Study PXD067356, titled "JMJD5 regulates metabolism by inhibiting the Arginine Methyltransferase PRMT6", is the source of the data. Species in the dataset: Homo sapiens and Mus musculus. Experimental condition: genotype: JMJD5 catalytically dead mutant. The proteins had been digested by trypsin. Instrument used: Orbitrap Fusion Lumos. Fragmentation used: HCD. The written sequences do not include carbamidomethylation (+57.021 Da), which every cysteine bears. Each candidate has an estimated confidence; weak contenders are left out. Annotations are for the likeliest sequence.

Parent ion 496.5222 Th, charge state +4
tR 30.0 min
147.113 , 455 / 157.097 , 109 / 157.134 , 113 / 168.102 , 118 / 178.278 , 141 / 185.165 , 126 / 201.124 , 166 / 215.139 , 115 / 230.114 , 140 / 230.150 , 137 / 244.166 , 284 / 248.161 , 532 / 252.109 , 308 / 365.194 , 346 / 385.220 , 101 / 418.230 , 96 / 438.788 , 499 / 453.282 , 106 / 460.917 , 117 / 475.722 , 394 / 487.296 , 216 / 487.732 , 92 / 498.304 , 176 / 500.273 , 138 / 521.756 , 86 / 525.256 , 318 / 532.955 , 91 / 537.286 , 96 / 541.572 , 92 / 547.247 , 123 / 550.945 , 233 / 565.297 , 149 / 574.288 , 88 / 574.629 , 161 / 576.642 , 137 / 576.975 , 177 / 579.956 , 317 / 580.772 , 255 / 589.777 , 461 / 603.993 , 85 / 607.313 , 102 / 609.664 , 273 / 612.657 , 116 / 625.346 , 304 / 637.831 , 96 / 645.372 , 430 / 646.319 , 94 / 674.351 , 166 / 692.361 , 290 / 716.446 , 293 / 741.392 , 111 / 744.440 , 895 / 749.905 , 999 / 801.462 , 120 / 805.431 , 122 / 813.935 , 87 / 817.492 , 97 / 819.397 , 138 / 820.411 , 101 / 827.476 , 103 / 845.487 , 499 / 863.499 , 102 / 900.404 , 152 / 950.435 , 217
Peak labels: 147.11 -> y1 +K; 244.17 -> y2 +P; 625.35 -> y5 +PFH; 749.91 -> y12++; 500.27 -> y12+++; 813.94 -> y13++ +Q; 576.64 -> y14+++ +T; 609.66 -> y15+++ +V; 157.10 -> b1 +(carb)-I; 741.39 -> y12-NH3++; 565.30 -> b5-NH3; 365.19 -> internal HNL; 576.98 -> y14+++ M+1
Best match: (carb)-IVTQPQRHNLQPFHPK - very weak, 35%
Measured neutral mass: 1982.060 Da